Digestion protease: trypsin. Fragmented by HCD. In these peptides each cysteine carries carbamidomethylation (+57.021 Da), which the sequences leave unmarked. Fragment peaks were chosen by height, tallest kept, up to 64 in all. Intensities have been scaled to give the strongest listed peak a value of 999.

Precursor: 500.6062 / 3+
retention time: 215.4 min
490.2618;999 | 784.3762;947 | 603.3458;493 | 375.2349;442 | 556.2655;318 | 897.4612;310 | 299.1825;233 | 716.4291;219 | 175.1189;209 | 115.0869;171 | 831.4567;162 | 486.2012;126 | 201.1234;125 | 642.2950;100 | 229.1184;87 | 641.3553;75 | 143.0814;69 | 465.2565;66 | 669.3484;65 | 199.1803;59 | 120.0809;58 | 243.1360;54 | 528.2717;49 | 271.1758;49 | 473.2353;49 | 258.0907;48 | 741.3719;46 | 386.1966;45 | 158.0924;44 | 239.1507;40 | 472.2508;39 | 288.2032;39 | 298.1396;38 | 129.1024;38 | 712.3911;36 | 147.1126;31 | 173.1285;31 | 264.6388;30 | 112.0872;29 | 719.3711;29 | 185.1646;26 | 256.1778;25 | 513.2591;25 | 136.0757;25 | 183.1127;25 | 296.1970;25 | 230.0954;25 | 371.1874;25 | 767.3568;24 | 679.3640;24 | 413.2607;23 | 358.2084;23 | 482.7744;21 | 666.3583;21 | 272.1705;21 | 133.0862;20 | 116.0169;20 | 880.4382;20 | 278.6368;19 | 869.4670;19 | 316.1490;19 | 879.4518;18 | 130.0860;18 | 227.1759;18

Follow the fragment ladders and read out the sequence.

With m/z 500.6062 and charge 3+, the precursor has a neutral mass of 1498.797 Da.

y ladder, read from the C-terminal end, beginning with water plus a proton (19.018):
y1 175.1189: +156.1011 = R
y2 288.2032: +113.0843 = L/I
y3 375.2349: +87.0317 = S
y4 490.2618: +115.0269 = D
y5 603.3458: +113.0840 = L/I
y6 716.4291: +113.0833 = L/I
y7 831.4567: +115.0276 = D
The last y ion falls 668.35 short of MH+, which corresponds to a gap of unknown composition

b ladder, starting at 1.007 for a proton, read from the N-terminus:
b ion 143.0814: +142.0741 = maybe A + A
b ion 299.1825: +156.1011 = R
b ion 556.2655: +257.0830 = maybe C(+57.02) + P, or E + Q; order not shown
b ion 669.3484: +113.0829 = L/I
b ion 784.3762: +115.0278 = D
b ion 897.4612: +113.0850 = L/I

Sequence with mass gaps: [gap 142.0741]R[gap 257.0830]LDLLDSLR. L stands for leucine or isoleucine, which have the same mass.

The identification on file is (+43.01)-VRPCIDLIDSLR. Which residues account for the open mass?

142.0741 = (+43.01)-V (calculated 142.074)
257.0830 = PC(+57.02) (calculated 257.083)
Its calculated mass is 1498.793 Da, and the precursor gives 1498.797.

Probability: 0.99
What each peak is:
ion	m/z
immonium R-NH3	112.0872
a1	115.0869
b1	143.0814
y1-NH3	158.0924
SL-CO internal	173.1285
y1	175.1189
SL-H2O internal	183.1127
LI-CO internal	199.1803
SL internal	201.1234
LI internal	227.1759
ID internal	229.1184
PC-CO internal	230.0954
PC internal	258.0907
y2-NH3	271.1758
b4++	278.6368
y2	288.2032
IDS-H2O internal	298.1396
b2	299.1825
IDS internal	316.1490
y3-NH3	358.2084
y3	375.2349
y4-H2O	472.2508
y4-NH3	473.2353
PCID internal	486.2012
y4	490.2618
a4	528.2717
b4	556.2655
y5	603.3458
a5	641.3553
b5	669.3484
y11++	679.3640
y6	716.4291
b6-NH3	767.3568
b6	784.3762
y7	831.4567
a7	869.4670
b7-H2O	879.4518
b7-NH3	880.4382
b7	897.4612